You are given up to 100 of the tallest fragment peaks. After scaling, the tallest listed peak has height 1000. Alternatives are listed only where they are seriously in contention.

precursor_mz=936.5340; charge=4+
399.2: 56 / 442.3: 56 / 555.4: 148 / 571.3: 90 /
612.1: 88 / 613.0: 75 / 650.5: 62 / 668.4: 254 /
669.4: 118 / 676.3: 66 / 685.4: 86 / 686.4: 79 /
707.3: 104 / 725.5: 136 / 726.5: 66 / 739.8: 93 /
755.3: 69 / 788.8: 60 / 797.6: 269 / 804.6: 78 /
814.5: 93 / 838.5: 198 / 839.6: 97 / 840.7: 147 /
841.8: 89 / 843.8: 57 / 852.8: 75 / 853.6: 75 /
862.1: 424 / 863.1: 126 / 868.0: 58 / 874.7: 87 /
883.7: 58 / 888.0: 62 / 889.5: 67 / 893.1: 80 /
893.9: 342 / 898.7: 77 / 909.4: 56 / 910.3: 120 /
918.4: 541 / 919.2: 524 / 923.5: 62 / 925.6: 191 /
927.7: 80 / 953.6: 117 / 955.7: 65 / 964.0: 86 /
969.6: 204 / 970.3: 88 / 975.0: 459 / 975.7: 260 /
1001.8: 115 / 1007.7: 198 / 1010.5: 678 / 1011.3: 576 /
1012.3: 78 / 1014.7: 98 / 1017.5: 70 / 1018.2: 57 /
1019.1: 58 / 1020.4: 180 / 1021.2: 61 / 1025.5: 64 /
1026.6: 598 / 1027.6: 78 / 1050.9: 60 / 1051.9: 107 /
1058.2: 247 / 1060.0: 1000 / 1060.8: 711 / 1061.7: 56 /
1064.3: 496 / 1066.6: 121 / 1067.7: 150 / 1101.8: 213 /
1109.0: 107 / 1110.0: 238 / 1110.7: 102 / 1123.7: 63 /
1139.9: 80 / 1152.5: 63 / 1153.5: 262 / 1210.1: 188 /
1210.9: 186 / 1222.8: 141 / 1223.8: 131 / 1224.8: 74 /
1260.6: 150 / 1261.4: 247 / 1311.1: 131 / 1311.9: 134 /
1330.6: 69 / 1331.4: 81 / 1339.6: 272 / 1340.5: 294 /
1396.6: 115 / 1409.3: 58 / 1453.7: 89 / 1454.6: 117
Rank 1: AKEIILGIDLGTTNSVVAIIENQKPVVLENPNGKR, 99%
Chemical formula: C165H284N46O52
Mass error: +2.0 ppm
Bond coverage: 20 of 34
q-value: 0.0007
Stretches of unproven order: A1-I4, L6-G7, N14-S15, I20-K24, P25-V26, P31-R35
Marked peaks: y5 571.3 | y6 685.4 | y7 814.5 | y8 927.7 | y9 1026.6 | y11 1222.8 | y16 2+ 918.4 | y17 2+ 975.0 | y18 2+ 1010.5 | y19 2+ 1060.0 | y20 2+ 1109.0 | y22 2+ 1210.1 | y23 3+ 840.7 | y24 2+ 1311.1 | y25 2+ 1339.6 | y27 2+ 1453.7 | b4 442.3 | b5 555.4 | b7 725.5 | b8 838.5 | b9 953.6 | b10 1066.6 | b11 1123.7 | b18 2+ 898.7 | b24 2+ 1261.4 | b6 or y6-NH3 668.4 | b7 iso1 726.5 | b8 iso1 839.6 | y9 iso1 1027.6 | y11 iso1 1223.8

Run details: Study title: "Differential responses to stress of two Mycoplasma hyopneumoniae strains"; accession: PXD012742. The study's record names Mesomycoplasma hyopneumoniae J and Mesomycoplasma hyopneumoniae 7448. Protein extracts TCA-acetone precipitated, urea solubilised, reduced, alkylated, trypsin digested, HLB desalted; nanoLC on PepMap C18 with Orbitrap Elite data-dependent top-15 MS/MS, two technical replicates per biological replicate. Conditions of this sample: strain: 7448; treatment: control (no stress). For digestion, trypsin was used. Instrument: LTQ Orbitrap Elite (fragmentation by CID). The fragment scans are low resolution (about ±0.5 m/z).